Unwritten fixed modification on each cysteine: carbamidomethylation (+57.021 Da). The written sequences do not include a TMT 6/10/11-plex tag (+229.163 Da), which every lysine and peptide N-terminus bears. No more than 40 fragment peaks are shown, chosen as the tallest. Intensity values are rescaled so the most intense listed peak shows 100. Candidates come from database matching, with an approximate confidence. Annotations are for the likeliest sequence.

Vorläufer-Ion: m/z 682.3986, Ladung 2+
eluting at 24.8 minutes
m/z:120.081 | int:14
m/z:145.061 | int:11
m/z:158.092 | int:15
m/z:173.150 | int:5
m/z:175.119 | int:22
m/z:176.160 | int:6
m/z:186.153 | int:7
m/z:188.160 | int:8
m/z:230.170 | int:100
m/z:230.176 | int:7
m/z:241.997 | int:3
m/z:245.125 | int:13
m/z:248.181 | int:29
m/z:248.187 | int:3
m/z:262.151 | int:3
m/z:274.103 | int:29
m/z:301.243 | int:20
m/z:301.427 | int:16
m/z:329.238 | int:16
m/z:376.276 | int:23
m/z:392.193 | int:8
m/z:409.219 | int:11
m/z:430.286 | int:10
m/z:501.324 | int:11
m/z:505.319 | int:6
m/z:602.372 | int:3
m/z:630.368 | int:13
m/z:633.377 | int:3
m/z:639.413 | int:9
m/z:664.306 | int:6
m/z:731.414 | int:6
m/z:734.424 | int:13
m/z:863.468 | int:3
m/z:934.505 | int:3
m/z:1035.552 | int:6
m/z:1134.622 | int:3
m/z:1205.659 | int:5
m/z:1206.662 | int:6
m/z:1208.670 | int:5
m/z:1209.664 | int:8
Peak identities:
m/z 376.276: y(1)
m/z 505.319: y(2)
m/z 633.377: y(3)
m/z 734.424: y(4)
m/z 863.468: y(5)
m/z 934.505: y(6)
m/z 1035.552: y(7)
m/z 329.238: b(1)
m/z 430.286: b(2)
m/z 501.324: b(3)
m/z 630.368: b(4)
m/z 731.414: b(5)
m/z 301.243: a(1)
m/z 602.372: a(4)
m/z 230.170: tag ion
Peptide matches:
- VTAETQEK (confidence 0.99)
Modifications: only the fixed ones; Calculated mass: 1362.7760 Da; Precursor mass error: +4.8 ppm; Source protein: Golgin subfamily A member 1 (Golga1, Q9CW79); Residues: 282-289; Taxon: Mus musculus; Neutral mass: 1362.783 Da; Order not fixed by the main ion series: none

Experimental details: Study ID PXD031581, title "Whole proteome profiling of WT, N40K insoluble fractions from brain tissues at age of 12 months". The sample comes from Mus musculus. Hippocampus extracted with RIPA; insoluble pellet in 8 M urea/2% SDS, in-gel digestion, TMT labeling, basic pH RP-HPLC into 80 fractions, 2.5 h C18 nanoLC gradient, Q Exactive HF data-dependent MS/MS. enzyme=trypsin. Acquisition: HCD on Q Exactive HF.